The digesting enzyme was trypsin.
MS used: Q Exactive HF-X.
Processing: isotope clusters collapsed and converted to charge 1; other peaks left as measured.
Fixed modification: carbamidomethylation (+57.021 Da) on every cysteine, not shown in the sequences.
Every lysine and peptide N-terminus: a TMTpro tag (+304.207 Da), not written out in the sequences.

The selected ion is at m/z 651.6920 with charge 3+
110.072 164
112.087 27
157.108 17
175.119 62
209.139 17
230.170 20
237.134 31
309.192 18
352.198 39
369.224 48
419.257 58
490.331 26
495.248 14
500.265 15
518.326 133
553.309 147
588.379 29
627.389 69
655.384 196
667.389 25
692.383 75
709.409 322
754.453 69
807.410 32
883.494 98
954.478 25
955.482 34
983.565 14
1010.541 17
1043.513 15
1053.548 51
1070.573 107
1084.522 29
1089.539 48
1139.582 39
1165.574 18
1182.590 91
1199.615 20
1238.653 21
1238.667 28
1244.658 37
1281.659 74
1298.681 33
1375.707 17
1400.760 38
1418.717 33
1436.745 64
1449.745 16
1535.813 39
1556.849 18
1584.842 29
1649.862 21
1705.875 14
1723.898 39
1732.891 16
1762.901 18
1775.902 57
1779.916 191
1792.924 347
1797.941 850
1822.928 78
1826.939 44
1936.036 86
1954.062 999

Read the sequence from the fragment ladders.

In neutral form, the 3+ precursor at m/z 651.6920 has a mass of 1952.054 Da.

y series | from C-terminus | start H2O + H+ (19.018):
y1 175.119: +156.101 = R
y3 369.224: +194.105 = perhaps P + P
y5 553.309: +184.085 = perhaps P + S (order unknown)
y6 709.409: +156.100 = R
y? 1070.573: +361.164 = residues not identified by this step
y? 1199.615: +129.042 = E
y? 1298.681: +99.066 = V
Beyond the last y ion, up to the whole peptide (MH+): 654.38 = residues not identified by this step

From the N-terminus, the b series, with one proton (1.007) as its origin:
b1 419.257: +418.250 = N with the terminal +304.21
b2 518.326: +99.069 = V
b3 655.384: +137.058 = H
b4 754.453: +99.069 = V
b5 883.494: +129.041 = E
b? 1244.658: +361.164 = residues not identified by this step
b? 1400.760: +156.102 = R
b? 1584.842: +184.082 = perhaps P + S (order unknown)
End of the b ladder to MH+ - H2O: 350.21 = residues not identified by this step

Sequence with mass gaps: NVHVE[gap 361.164]R[gap 184.082][gap 194.105]R.

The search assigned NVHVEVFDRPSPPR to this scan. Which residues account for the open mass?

VFD accounts for the 361.164 gap (calc. 361.164).
PS accounts for the 184.082 gap (calc. 184.085).
PP accounts for the 194.105 gap (calc. 194.106).
Whole peptide: calculated 1952.055 Da, measured 1952.054.

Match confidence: very strong
Fragment ions: 110.072 immonium H, 112.087 immonium R-NH3, 157.108 y1-H2O, 175.119 y1, 352.198 y3-NH3, 369.224 y3, 419.257 b1, 490.331 a2, 518.326 b2, 553.309 y5, 627.389 a3, 655.384 b3, 692.383 y6-NH3, 709.409 y6, 754.453 b4, 807.410 y7-NH3, 883.494 b5, 954.478 y8-NH3, 1053.548 y9-NH3, 1070.573 y9, 1182.590 y10-NH3, 1199.615 y10, 1244.658 b8, 1281.659 y11-NH3, 1298.681 y11, 1400.760 b9, 1418.717 y12-NH3, 1556.849 a11, 1584.842 b11